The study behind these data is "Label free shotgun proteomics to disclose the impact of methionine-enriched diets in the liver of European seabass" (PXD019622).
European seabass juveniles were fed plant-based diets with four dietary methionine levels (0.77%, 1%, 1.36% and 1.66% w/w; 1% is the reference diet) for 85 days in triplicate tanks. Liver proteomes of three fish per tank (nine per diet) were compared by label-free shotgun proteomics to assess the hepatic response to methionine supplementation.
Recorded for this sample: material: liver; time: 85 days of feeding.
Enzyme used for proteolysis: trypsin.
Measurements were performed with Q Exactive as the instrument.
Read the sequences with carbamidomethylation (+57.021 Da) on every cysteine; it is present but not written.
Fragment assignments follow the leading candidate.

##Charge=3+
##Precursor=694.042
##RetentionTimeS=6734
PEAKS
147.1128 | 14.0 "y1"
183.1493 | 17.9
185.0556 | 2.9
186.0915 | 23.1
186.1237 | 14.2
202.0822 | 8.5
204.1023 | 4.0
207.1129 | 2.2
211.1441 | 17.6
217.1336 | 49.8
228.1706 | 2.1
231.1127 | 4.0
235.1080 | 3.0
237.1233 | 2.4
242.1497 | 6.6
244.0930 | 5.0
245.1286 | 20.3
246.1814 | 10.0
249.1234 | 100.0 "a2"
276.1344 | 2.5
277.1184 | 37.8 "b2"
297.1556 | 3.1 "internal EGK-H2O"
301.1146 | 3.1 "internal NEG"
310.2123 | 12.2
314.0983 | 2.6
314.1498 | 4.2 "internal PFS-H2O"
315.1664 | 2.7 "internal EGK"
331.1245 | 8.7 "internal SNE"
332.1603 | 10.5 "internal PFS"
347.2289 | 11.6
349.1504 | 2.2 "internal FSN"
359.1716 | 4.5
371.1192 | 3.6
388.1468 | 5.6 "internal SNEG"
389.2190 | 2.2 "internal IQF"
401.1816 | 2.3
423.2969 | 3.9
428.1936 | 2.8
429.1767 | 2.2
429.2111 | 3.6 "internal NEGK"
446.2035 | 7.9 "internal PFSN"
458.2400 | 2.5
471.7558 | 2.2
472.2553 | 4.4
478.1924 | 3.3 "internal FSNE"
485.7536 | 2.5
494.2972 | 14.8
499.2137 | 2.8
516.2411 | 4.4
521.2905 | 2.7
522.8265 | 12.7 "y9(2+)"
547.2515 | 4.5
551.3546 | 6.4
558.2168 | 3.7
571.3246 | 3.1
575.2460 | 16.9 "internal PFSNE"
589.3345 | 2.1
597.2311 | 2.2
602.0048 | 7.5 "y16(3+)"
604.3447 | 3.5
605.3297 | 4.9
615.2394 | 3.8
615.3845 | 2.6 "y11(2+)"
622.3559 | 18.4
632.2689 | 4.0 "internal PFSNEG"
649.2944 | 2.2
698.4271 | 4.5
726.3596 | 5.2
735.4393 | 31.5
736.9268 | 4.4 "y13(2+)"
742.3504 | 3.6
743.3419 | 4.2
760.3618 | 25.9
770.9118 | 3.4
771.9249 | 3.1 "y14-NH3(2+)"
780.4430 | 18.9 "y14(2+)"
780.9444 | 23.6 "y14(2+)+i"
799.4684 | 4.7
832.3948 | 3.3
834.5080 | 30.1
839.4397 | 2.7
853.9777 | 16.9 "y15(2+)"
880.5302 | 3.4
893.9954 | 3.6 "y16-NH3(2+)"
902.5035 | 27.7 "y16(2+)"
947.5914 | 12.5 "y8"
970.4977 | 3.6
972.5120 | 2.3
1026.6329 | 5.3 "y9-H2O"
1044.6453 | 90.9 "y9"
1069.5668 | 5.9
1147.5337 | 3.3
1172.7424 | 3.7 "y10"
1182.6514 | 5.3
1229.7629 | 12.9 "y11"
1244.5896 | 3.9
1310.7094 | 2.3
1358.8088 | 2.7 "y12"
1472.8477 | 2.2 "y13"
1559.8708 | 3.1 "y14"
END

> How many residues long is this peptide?
The peptide is 18 residues long.

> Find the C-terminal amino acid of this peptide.
Lysine, symbol K.

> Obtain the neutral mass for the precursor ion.
2079.104 Da, calculated as (m/z − 1.00728) × 3.

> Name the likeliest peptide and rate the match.
FEPFSNEGKPVVIQFTIK
Estimated probability: 95%